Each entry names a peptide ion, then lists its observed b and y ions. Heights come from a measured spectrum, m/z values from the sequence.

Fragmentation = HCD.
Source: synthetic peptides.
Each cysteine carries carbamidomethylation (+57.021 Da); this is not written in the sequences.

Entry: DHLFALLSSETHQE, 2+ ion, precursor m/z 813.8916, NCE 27
148.060(2) [y1]; 253.093(100) [b2]; 276.119(8) [y2]; 366.177(96) [b3]; 413.178(19) [y3]; 513.246(33) [b4]; 514.226(18) [y4]; 584.283(44) [b5]; 643.268(6) [y5]; 676.336(5) [b12^2+];
687.849(1) [y12^2+]; 697.367(40) [b6]; 730.300(16) [y6]; 740.365(17) [b13^2+]; 756.378(11) [y13^2+]; 810.451(25) [b7]; 817.332(49) [y7]; 897.483(7) [b8]; 930.416(36) [y8]; 984.515(2) [b9];
1043.500(27) [y9]; 1113.557(2) [b10]; 1114.537(33) [y10]; 1214.605(2) [b11]; 1261.606(34) [y11]; 1351.664(1) [b12]; 1374.690(12) [y12]

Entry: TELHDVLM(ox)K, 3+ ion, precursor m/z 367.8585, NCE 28
147.113(40) [y1]; 231.098(9) [b2]; 294.148(25) [y2]; 379.697(100) [y6^2+]; 407.232(19) [y3]; 436.239(61) [y7^2+]; 500.760(37) [y8^2+]; 506.301(13) [y4]; 621.328(31) [y5]; 758.387(11) [y6]

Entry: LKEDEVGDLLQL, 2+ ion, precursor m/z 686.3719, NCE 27
132.102(9) [y1]; 242.186(7) [b2]; 260.160(69) [y2]; 371.229(6) [b3]; 373.245(11) [y3]; 443.711(8) [b8^2+]; 486.256(18) [b4]; 486.329(3) [y4]; 500.253(16) [b9^2+]; 556.795(13) [b10^2+];
615.298(14) [b5]; 620.825(21) [b11^2+]; 658.377(6) [y6]; 714.367(35) [b6]; 757.445(5) [y7]; 771.388(5) [b7]; 886.415(39) [b8]; 999.499(92) [b9]; 1112.583(100) [b10]; 1130.558(2) [y10];
1240.642(10) [b11]; 1258.652(1) [y11]

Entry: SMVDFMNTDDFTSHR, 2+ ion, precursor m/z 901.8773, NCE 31
175.119(48) [y1]; 219.080(87) [b2]; 399.210(16) [y3]; 433.175(32) [b4]; 500.258(17) [y4]; 580.244(17) [b5]; 647.326(61) [y5]; 685.793(10) [y11^2+]; 762.353(30) [y6]; 877.380(48) [y7];
978.428(43) [y8]; 1092.470(100) [y9]; 1223.511(85) [y10]; 1370.579(38) [y11]; 1485.606(59) [y12]

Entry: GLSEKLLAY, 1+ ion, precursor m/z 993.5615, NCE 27
171.113(2) [b2]; 182.081(1) [y1]; 258.145(8) [b3]; 387.187(14) [b4]; 515.282(22) [b5]; 607.381(11) [y5]; 628.366(99) [b6]; 736.424(4) [y6]; 741.451(100) [b7]; 812.488(99) [b8];
823.456(5) [y7]